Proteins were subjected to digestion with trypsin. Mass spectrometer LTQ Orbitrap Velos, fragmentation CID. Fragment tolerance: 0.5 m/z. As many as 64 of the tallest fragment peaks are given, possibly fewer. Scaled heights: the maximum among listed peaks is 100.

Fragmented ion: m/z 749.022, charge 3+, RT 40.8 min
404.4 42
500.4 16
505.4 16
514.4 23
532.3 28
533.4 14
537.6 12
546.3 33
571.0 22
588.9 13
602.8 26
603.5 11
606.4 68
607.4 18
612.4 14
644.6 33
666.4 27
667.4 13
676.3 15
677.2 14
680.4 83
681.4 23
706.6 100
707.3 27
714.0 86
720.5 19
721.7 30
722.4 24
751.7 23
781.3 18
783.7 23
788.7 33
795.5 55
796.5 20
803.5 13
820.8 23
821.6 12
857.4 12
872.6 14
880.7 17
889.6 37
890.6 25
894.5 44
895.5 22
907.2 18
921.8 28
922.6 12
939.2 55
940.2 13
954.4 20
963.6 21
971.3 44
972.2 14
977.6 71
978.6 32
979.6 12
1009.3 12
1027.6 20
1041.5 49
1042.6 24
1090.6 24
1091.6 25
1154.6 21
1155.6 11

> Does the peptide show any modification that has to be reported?
Yes, record an iTRAQ 8-plex tag on the N-terminus, oxidation on M5 and oxidation on M9.

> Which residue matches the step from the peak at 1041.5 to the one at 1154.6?
Taking the difference yields 113.1, in agreement with leucine or isoleucine (L/I), residue mass 113.1.

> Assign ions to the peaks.
b(1) 404.4, y(4) 533.4, b(7) 2+ 546.3, b(3) 606.4, b(3) 13C 607.4, y(5) 680.4, y(5) 13C 681.4, b(4) 720.5, b(11) 2+ 783.7, y(6) 795.5, y(6) 13C 796.5, y(13) 2+ 820.8, y(7) 894.5, y(7) 13C 895.5, y(15) 2+ 921.8, b(14) 2+ 971.3, y(8) 1041.5, y(8) 13C 1042.6, b(7) 1091.6, y(9) 1154.6, y(9) 13C 1155.6

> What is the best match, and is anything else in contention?
(+304.21)-VSDNM(+15.99)SHLM(+15.99)VDFTQER
Confidence: high, 99%